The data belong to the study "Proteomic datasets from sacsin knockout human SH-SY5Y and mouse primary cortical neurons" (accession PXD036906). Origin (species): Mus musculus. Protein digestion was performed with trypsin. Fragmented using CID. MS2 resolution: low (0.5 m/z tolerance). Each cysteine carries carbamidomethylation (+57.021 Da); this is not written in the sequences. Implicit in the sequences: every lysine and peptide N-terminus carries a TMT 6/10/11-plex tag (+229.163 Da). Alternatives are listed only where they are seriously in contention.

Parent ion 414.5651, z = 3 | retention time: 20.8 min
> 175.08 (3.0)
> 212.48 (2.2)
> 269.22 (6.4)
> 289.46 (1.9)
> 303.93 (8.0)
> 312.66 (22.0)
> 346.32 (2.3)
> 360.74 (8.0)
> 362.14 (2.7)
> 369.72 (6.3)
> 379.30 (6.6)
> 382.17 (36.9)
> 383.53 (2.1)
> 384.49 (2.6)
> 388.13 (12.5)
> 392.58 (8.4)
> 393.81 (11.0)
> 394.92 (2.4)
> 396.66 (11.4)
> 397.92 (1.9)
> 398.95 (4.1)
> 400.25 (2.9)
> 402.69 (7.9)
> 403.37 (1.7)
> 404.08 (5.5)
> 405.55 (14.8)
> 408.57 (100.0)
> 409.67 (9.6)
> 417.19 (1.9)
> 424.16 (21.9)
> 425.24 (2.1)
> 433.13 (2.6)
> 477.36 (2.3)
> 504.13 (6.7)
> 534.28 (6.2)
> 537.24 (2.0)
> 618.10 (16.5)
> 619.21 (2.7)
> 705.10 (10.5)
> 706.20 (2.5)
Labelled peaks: 175.08 y1+ +R, 303.93 y2+ +E, 504.13 y4+ +SI, 618.10 y5+ +N, 705.10 y6+ +S, 424.16 b2+ +GH, 212.48 b2++, 537.24 b3+ +L, 312.66 b4++ +S, 369.72 b5++ +N, 534.28 b8++ +SIE, 408.57 parent-H2O+++, 425.24 b2+ isotope, 619.21 y5+ isotope, 706.20 y6+ isotope
Candidate: GHLSNSIER
Match probability: 0.99
Modifications: only the fixed ones
Formula: C49[13C]4H89N16[15N]O17
Theoretical neutral mass: 1240.6727 Da
Precursor mass error: +0.6 ppm
Intensity explained: 56%
Cleavages seen: 6 of 8
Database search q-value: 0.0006
Organism: Mus musculus
Neutral mass: 1240.673 Da
Residues whose order the peaks leave open: G1-H2, S6-I7